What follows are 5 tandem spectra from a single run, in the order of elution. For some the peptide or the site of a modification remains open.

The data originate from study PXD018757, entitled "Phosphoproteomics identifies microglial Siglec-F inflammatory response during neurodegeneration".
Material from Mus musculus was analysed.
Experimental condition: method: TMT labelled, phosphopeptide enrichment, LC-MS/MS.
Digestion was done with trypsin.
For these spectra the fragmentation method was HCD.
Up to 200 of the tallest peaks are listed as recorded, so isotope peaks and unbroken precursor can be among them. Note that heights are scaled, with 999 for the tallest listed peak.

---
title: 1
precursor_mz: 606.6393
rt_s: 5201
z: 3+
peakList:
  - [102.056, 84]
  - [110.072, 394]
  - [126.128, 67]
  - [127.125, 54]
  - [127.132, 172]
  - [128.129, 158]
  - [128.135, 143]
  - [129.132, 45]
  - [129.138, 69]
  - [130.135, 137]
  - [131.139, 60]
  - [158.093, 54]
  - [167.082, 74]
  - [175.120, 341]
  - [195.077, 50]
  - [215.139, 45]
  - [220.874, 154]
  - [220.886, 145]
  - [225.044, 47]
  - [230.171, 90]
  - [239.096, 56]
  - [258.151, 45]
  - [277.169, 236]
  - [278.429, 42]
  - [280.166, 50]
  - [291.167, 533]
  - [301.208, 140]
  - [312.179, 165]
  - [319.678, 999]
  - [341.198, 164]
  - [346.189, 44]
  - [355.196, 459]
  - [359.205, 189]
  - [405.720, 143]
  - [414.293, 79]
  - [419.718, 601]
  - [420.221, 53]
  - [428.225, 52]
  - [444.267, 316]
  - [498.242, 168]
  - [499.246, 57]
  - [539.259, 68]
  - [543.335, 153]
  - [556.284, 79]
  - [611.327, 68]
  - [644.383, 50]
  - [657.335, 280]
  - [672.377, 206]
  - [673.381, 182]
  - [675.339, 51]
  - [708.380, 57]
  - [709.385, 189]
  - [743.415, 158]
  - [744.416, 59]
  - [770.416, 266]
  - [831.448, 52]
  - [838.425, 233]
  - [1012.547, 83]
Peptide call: (tmt)-ALEEASLS(ph)PLGEHR (prob. 0.75); alternatively (tmt)-ALEEAS(ph)LSPLGEHR (prob. 0.25)
Protein's organism: Mus musculus
Ions assigned, taking the likeliest candidate: imm E = 102.056, imm H = 110.072, reporter = 126.128, reporter = 127.125, reporter = 127.132, reporter = 128.129, reporter = 128.135, reporter = 129.132, reporter = 129.138, reporter = 130.135, reporter = 131.139, y1-NH3 = 158.093, y1 = 175.120, tag ion = 230.171, b1 = 301.208, y2 = 312.179, b2 = 414.293, y4 = 498.242, y4 M+1 = 499.246, b3 = 543.335, y5 = 611.327, a4 = 644.383, b4 = 672.377, b4 M+1 = 673.381, y6 = 708.380, b5 = 743.415, b5 M+1 = 744.416, b8-H3PO4 = 1012.547

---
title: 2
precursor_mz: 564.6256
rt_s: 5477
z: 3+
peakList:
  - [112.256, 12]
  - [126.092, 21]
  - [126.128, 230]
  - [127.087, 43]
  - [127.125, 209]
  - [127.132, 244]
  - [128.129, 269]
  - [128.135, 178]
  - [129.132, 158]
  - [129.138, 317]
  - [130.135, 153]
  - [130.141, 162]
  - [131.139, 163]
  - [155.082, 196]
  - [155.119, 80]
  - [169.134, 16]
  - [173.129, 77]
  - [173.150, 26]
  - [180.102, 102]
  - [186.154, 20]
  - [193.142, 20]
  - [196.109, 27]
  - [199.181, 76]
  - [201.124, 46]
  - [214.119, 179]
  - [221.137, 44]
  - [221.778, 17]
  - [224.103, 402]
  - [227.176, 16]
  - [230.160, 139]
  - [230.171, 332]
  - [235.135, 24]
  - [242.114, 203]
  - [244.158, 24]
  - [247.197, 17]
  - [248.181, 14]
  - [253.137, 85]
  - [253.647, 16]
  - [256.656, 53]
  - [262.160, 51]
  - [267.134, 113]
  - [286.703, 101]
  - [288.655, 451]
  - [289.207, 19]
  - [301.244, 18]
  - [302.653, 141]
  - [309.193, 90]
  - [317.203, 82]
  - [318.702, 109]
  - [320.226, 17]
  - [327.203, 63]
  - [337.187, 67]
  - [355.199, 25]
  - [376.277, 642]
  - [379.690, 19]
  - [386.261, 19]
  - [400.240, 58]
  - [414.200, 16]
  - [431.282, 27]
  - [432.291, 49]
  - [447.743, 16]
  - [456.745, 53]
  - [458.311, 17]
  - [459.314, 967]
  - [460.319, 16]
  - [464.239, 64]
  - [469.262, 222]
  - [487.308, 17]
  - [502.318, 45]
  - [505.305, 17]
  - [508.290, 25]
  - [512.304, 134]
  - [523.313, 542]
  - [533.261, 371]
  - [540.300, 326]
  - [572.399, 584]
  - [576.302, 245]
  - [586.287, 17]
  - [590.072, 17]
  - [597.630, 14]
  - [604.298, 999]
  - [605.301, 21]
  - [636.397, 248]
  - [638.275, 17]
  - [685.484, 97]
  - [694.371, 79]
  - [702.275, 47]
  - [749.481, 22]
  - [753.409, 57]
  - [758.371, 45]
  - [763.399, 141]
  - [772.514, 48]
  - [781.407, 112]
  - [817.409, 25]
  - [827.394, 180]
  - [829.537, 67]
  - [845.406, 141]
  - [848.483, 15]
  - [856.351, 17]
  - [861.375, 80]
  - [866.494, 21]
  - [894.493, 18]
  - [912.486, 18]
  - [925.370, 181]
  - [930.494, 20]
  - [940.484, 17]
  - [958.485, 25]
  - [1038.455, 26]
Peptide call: (tmt)-SM(ox)S(ph)APGSLLM(ox)K(tmt) (prob. 0.99)
Calculated monoisotopic mass: 1690.8441 Da
Protein's organism: Mus musculus
Ions assigned: reporter = 126.128, reporter = 127.125, reporter = 127.132, reporter = 128.129, reporter = 128.135, reporter = 129.132, reporter = 129.138, reporter = 130.135, reporter = 130.141, reporter = 131.139, internal PGS-H2O = 224.103, y2-CH4SO^2+ = 230.160, tag ion = 230.171, internal PGS = 242.114, y2-NH3^2+ = 253.647, y2^2+ = 262.160, y3-CH4SO^2+ = 286.703, a1 = 289.207, b1 = 317.203, y3^2+ = 318.702, internal PGSL = 355.199, y1 = 376.277, b2-CH4SO = 400.240, y2-CH4SO = 459.314, y2-CH4SO M+1 = 460.319, b2 = 464.239, y2-H2O = 505.305, y2 = 523.313, b3-H3PO4 = 533.261, y3-CH4SO = 572.399, b4-H3PO4 = 604.298, b4-H3PO4 M+1 = 605.301, y3 = 636.397, b4-CH4SO = 638.275, y4-CH4SO = 685.484, b4 = 702.275, y4 = 749.481, b6-H3PO4 = 758.371, y5-CH4SO = 772.514, y6-CH4SO = 829.537, b7-H3PO4 = 845.406, b6 = 856.351, b7-H2O = 925.370, b8-H3PO4 = 958.485, b8-H2O = 1038.455

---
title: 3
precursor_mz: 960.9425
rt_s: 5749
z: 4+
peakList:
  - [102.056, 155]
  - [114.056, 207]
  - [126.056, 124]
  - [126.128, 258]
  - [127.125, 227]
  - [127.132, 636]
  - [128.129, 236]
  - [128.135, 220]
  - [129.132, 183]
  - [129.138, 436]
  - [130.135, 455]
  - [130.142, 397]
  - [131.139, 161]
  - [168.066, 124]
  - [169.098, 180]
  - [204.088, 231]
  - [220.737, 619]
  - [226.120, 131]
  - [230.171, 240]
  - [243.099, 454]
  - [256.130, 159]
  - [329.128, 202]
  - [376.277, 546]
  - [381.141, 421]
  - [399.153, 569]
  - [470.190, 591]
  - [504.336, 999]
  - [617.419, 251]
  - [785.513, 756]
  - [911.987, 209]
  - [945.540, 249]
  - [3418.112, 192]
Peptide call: (ac)-AESSAATQS(ph)PSVSSSSSGAEPSALGGGGGSPGAC(cam)PALGAK(tmt) (prob. 0.20); alternatively (ac)-AESS(ph)AATQSPSVSSSSSGAEPSALGGGGGSPGAC(cam)PALGAK(tmt) (prob. 0.15); alternatively (ac)-AES(ph)SAATQSPSVSSSSSGAEPSALGGGGGSPGAC(cam)PALGAK(tmt) (prob. 0.10); alternatively (ac)-AESSAATQSPSVSSSSSGAEPSALGGGGGS(ph)PGAC(cam)PALGAK(tmt) (prob. 0.05); alternatively something else (prob. 0.50)
Ions assigned, taking the likeliest candidate: imm E = 102.056, b1 = 114.056, reporter = 126.128, reporter = 127.125, reporter = 127.132, reporter = 128.129, reporter = 128.135, reporter = 129.132, reporter = 129.138, reporter = 130.135, reporter = 130.142, reporter = 131.139, internal PA = 169.098, internal PGA = 226.120, tag ion = 230.171, b2 = 243.099, internal PSA = 256.130, internal AC(cam)P = 329.128, y1 = 376.277, b4-H2O = 399.153, b5-H2O = 470.190, y3 = 504.336, y4 = 617.419, y6 = 785.513, y7 = 945.540

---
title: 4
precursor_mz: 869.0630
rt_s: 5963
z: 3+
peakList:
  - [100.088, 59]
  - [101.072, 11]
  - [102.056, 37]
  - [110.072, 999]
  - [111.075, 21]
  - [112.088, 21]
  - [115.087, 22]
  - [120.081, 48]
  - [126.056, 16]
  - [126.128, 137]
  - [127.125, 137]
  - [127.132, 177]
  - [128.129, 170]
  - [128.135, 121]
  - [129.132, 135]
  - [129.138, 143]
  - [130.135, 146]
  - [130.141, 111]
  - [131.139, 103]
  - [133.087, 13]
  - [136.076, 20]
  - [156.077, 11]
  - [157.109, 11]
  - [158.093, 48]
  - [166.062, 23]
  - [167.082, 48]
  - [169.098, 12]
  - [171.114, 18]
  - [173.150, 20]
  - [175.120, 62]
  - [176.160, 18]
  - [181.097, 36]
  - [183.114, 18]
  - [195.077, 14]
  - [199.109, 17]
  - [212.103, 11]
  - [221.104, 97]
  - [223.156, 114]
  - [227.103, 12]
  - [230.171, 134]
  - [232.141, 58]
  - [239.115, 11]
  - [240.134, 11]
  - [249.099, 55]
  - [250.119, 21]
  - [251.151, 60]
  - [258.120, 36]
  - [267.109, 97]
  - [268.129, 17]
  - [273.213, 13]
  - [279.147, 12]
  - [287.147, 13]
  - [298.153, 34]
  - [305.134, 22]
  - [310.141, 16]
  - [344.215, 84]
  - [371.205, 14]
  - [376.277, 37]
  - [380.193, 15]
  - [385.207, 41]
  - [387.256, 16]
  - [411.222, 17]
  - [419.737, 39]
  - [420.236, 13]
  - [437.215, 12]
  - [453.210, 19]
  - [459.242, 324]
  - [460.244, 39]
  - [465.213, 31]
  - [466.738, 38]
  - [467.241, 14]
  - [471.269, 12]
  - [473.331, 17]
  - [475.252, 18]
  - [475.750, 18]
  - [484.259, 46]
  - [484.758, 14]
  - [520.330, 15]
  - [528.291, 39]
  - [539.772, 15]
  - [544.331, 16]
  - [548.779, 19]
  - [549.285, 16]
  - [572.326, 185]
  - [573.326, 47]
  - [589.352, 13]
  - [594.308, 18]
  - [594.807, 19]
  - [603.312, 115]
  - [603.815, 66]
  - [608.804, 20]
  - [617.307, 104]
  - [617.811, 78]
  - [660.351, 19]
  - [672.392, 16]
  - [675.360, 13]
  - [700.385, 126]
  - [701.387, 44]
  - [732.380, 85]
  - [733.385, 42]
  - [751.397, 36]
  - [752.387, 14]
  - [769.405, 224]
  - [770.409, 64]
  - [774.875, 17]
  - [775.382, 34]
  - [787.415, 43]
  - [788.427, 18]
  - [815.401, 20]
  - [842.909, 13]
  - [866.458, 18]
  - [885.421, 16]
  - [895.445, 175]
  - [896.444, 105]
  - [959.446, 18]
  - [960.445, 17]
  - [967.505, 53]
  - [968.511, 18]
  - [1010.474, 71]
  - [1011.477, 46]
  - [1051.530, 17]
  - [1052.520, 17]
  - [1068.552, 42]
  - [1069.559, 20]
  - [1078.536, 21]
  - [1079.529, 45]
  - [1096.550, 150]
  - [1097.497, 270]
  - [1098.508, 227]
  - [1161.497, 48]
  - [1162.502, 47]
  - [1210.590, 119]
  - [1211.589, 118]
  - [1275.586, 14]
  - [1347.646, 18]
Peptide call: (tmt)-NDLQS(ph)PTEHISDYGFGGVM(ox)GR (prob. 0.80); alternatively (tmt)-NDLQSPT(ph)EHISDYGFGGVM(ox)GR (prob. 0.20)
Protein's organism: Mus musculus
Ions assigned, taking the likeliest candidate: imm Q = 101.072, imm E = 102.056, imm H = 110.072, imm H M+1 = 111.075, imm R-NH3 = 112.088, imm F = 120.081, reporter = 126.128, reporter = 127.125, reporter = 127.132, reporter = 128.129, reporter = 128.135, reporter = 129.132, reporter = 129.138, reporter = 130.135, reporter = 130.141, reporter = 131.139, imm Y = 136.076, y1-H2O = 157.109, y1-NH3 = 158.093, internal PT-CO = 171.114, y1 = 175.120, internal PT-H2O = 181.097, internal PT = 199.109, internal HI-CO = 223.156, tag ion = 230.171, y2 = 232.141, internal EH-CO = 239.115, internal EH-H2O = 249.099, internal HI = 251.151, internal EH = 267.109, b1 = 344.215, internal EHI = 380.193, internal HISD = 453.210, b2 = 459.242, b2 M+1 = 460.244, internal PTEH = 465.213, y5-CH4SO = 471.269, y6-CH4SO = 528.291, a3 = 544.331, b3 = 572.326, b3 M+1 = 573.326, b9-H3PO4^2+ = 617.307, b9-H3PO4^2+ M+1 = 617.811, a4 = 672.392, y7-CH4SO = 675.360, b4 = 700.385, b4 M+1 = 701.387, y8-CH4SO = 732.380, y8-CH4SO M+1 = 733.385, b5-H3PO4 = 769.405, b5-H3PO4 M+1 = 770.409, b12-H3PO4^2+ = 774.875, b6-H3PO4 = 866.458, y9-CH4SO = 895.445, y9-CH4SO M+1 = 896.444, y9 = 959.446, y9 M+1 = 960.445, b7-H3PO4 = 967.505, b7-H3PO4 M+1 = 968.511, y10-CH4SO = 1010.474, y10-CH4SO M+1 = 1011.477, b8-H3PO4 = 1096.550, y11 = 1161.497, y11 M+1 = 1162.502, y12-CH4SO = 1210.590, y12-CH4SO M+1 = 1211.589, y13-CH4SO = 1347.646

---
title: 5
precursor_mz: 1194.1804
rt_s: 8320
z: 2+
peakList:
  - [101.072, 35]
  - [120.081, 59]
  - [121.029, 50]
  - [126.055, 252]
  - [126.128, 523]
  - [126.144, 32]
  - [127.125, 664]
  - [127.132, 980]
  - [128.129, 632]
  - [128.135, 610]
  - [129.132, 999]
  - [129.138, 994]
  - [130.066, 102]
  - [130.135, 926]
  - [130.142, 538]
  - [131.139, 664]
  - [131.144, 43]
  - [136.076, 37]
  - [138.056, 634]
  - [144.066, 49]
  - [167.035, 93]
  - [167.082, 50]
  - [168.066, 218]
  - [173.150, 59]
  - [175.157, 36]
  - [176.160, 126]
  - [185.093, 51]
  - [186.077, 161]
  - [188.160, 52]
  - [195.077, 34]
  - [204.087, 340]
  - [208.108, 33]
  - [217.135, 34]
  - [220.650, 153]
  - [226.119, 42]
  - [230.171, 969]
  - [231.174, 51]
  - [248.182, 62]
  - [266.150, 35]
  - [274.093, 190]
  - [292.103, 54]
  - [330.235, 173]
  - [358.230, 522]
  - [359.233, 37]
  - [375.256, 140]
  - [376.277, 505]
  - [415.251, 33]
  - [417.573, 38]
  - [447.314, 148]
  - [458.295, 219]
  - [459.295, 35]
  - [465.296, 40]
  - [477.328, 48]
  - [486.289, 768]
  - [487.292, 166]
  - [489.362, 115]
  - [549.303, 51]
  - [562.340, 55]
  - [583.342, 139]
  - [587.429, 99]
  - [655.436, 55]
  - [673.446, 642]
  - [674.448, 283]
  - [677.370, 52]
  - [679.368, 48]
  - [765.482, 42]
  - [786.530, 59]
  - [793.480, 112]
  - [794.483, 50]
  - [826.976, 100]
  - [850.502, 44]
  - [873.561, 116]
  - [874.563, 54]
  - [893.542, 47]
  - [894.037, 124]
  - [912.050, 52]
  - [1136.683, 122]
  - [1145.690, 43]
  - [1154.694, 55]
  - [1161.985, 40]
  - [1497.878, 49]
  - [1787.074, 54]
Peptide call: (tmt)-QQPPLGPSSS(ph)LLSLPSLK(tmt) (prob. 0.35); alternatively (tmt)-QQPPLGPSS(ph)SLLSLPSLK(tmt) (prob. 0.30); alternatively (tmt)-QQPPLGPS(ph)SSLLSLPSLK(tmt) (prob. 0.30)
Protein's organism: Mus musculus
Ions assigned, taking the likeliest candidate: imm Q = 101.072, reporter = 126.128, reporter = 127.125, reporter = 127.132, reporter = 128.129, reporter = 128.135, reporter = 129.132, reporter = 129.138, reporter = 130.135, reporter = 130.142, reporter = 131.139, reporter = 131.144, internal PS-H2O = 167.082, internal PS = 185.093, internal QP = 226.119, tag ion = 230.171, tag ion M+1 = 231.174, a1 = 330.235, b1 = 358.230, b1 M+1 = 359.233, y1 = 376.277, a2 = 458.295, a2 M+1 = 459.295, b2 = 486.289, b2 M+1 = 487.292, y2 = 489.362, internal PPLGPS = 549.303, b3 = 583.342, y4-H2O = 655.436, y4 = 673.446, y4 M+1 = 674.448, a5 = 765.482, y5 = 786.530, b5 = 793.480, b5 M+1 = 794.483, b6 = 850.502, y6 = 873.561, y6 M+1 = 874.563